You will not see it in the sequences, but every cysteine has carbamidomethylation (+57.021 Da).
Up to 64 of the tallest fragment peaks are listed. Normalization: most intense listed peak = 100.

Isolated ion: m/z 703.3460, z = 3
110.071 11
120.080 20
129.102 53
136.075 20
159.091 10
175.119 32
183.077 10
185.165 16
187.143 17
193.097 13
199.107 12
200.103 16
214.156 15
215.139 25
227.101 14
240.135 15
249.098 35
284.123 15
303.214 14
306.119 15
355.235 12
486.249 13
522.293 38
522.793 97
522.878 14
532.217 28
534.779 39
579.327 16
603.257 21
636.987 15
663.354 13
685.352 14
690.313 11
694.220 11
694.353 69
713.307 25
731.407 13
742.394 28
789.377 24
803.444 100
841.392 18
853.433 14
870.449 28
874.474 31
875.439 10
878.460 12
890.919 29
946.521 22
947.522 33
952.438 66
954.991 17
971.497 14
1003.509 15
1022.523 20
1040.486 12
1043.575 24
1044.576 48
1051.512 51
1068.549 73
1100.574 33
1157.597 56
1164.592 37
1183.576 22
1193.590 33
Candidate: AQKPEEELDPTQYFEKR
Estimated probability: 99%
Next best: -
Share of listed intensity explained: 27% | Backbone bonds with an ion: 10 of 16 | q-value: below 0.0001 | From protein: Lysine--tRNA ligase (TGME49_205710, S8F2I2) | Position in protein: 123-139
Assignments: 175.119 [y1]; 303.214 [y2]; 579.327 [y4]; 742.394 [y5]; 870.449 [y6]; 971.497 [y7]; 486.249 [y7 2+]; 1068.549 [y8]; 534.779 [y8 2+]; 1183.576 [y9]; 890.919 [y14 2+]; 636.987 [y15 3+]; 200.103 [b2]; 1040.486 [b9]; 1051.512 [y8-NH3]; 183.077 [b2-NH3]; 120.080 [imm F]; 136.075 [imm Y]

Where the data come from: Source species: Toxoplasma gondii ME49. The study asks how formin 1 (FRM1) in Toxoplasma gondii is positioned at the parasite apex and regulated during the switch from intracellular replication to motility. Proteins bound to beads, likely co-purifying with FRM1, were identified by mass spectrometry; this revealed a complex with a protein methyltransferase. The sample: strain: ME49; extract: in-gel tryptic digest. Proteolysis was carried out with trypsin. Source instrument: Orbitrap Eclipse.